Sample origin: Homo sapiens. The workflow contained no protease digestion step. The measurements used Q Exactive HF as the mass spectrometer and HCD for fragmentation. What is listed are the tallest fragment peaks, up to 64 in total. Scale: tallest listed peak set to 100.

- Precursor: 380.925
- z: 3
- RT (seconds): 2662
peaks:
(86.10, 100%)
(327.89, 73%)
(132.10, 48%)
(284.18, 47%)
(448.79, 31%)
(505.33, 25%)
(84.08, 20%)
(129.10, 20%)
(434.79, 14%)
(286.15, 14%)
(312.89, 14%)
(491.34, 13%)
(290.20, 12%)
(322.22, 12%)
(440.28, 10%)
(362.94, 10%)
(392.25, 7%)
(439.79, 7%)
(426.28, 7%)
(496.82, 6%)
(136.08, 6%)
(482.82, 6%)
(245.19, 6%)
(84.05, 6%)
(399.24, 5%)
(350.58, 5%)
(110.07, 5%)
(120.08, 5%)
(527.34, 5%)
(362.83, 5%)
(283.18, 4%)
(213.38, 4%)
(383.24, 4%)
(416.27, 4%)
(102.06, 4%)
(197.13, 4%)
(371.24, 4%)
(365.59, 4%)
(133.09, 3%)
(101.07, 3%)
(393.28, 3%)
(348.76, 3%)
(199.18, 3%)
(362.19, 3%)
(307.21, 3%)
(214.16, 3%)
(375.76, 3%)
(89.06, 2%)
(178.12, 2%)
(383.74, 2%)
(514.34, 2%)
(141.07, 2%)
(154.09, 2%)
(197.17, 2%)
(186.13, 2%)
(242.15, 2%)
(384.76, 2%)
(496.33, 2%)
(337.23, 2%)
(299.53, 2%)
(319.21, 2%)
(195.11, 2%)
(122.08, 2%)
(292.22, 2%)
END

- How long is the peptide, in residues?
  Number of residues: 9.

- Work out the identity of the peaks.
  132.10,y1+ +L
245.19,y2+ +L
286.15,b2+ +RE
399.24,b3+ +I
527.34,b4+ +K
392.25,b6++ +KQ
448.79,b7++ +L
505.33,b8++ +L
319.21,b5-H2O++
383.24,b6-H2O++
383.74,b6-NH3++
439.79,b7-H2O++
440.28,b7-NH3++
496.33,b8-H2O++
496.82,b8-NH3++
371.24,a3+
214.16,int QL-CO
242.15,int QL
84.05,imm(E-H2O)
84.08,imm(K-NH3)
86.10,imm(L/I)
101.07,imm(Q)
102.06,imm(E)

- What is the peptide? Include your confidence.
  1) REIKKQLLL (99%)

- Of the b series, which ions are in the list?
  b2, b3, b4, b6, b7 and b8.

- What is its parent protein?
  Cell division cycle protein 23 homolog (CDC23, Q9UJX2), residues 30 to 38.

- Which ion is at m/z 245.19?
  m/z 245.19 = y2+; the last 2 residues (LL), charge 1+.

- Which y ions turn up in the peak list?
  y1 and y2.